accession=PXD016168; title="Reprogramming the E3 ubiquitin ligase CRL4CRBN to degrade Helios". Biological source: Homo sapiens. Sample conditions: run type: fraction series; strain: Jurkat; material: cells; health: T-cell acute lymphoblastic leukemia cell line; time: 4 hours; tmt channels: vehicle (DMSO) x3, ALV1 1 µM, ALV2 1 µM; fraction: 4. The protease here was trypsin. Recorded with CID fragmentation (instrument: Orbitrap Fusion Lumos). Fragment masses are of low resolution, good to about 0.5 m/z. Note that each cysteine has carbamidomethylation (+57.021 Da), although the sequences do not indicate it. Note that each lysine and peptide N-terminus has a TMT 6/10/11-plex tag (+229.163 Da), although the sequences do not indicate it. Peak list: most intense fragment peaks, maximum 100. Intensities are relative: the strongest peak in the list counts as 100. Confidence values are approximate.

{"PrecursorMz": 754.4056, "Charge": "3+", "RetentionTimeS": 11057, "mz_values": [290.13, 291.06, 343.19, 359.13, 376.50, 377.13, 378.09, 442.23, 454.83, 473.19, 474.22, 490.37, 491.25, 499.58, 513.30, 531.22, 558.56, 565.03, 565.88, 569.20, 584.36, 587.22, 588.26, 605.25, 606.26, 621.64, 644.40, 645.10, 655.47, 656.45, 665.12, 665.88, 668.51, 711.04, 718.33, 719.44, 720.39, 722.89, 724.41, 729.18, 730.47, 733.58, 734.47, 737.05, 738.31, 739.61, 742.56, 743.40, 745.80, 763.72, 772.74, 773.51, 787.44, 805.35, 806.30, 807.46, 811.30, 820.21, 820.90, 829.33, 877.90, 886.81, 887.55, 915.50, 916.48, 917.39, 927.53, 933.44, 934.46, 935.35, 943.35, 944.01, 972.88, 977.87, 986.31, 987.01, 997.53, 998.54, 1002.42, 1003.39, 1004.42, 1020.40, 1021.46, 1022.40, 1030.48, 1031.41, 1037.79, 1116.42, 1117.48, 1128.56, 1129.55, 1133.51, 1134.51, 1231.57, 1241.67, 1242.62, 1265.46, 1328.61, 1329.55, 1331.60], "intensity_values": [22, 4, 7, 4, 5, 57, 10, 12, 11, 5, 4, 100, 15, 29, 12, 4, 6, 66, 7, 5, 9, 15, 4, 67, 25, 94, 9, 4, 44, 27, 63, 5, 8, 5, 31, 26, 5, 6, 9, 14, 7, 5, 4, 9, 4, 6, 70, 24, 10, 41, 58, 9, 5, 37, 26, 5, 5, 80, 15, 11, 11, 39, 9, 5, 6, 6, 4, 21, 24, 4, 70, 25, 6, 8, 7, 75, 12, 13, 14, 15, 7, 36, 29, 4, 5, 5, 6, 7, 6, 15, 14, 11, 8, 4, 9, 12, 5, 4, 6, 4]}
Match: LVAAASPSAMLSQSLDLSDR
Probability: 99%
Also possible: -
Modifications: only the fixed ones | Error: +0.6 ppm | Explained intensity: 73% | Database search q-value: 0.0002 | Species: Homo sapiens
Annotated peaks: 290.13: y2, 343.19: b1, 359.13: y3-18, 377.13: y3, 378.09: y3 isotope, 442.23: b2, 473.19: y4-17, 490.37: y4, 491.25: y4 isotope, 513.30: b3, 565.03: b10^2, 584.36: b4, 587.22: y5-18, 605.25: y5, 606.26: y5 isotope, 621.64: b11^2, 655.47: b5, 665.12: b12^2, 668.51: y12^2, 718.33: y6, 724.41: b6-18, 729.18: b13^2, 742.56: b6, 743.40: b6 isotope, 772.74: b14^2, 787.44: y7-18, 805.35: y7, 820.21: b15-18^2, 829.33: b15^2, 886.81: b16^2, 915.50: y8-18, 916.48: y8-17, 933.44: y8, 943.35: b17^2, 987.01: b18^2, 997.53: b9, 1002.42: y9-18, 1003.39: y9-17, 1004.42: y9-17 isotope, 1020.40: y9, 1021.46: y9 isotope, 1128.56: b10, 1133.51: y10, 1134.51: y10 isotope, 1241.67: b11, 1328.61: b12